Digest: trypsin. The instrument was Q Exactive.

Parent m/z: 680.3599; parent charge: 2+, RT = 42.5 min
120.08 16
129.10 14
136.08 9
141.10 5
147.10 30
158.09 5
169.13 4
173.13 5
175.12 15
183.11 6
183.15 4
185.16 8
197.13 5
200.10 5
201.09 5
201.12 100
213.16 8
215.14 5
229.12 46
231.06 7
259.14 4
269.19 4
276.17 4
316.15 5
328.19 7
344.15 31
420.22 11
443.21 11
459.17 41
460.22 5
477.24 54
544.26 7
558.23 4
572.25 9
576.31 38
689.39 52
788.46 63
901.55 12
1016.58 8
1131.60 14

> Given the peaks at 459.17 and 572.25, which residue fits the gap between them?
gap=113.08; residue=leucine or isoleucine (L/I); residue mass=113.08

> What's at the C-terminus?
Arginine, R.

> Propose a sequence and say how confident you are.
DIDDIVLVGGSTR
Est. probability: 0.99

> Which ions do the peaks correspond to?
y(1)-NH3+ at 158.09 | y(1)+ at 175.12 | int IV-CO at 185.16 | a(2)+ at 201.12 | int IV at 213.16 | b(2)+ at 229.12 | int DD at 231.06 | y(2)-NH3+ at 259.14 | y(2)+ at 276.17 | a(3)+ at 316.15 | int DIV at 328.19 | b(3)+ at 344.15 | y(4)+ at 420.22 | int DDIV at 443.21 | b(4)+ at 459.17 | y(5)-NH3+ at 460.22 | y(5)+ at 477.24 | a(5)+ at 544.26 | b(5)+ at 572.25 | y(6)+ at 576.31 | y(7)+ at 689.39 | y(8)+ at 788.46 | y(9)+ at 901.55 | y(10)+ at 1016.58 | y(11)+ at 1131.60

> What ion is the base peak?
You are looking at a(2)+ at m/z 201.12, which corresponds to the first 2 residues (DI), charge 1+, minus CO.

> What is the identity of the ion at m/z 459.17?
The signal at m/z 459.17 corresponds to b(4)+, namely the first 4 residues (DIDD), charge 1+.

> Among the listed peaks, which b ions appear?
b2, b3, b4 and b5.

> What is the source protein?
Endoplasmic reticulum chaperone BIP (AA0117_g6657, A0A177D9G3, Alternaria alternata), residues 377 to 389 (other genes whose proteins hold it: 1).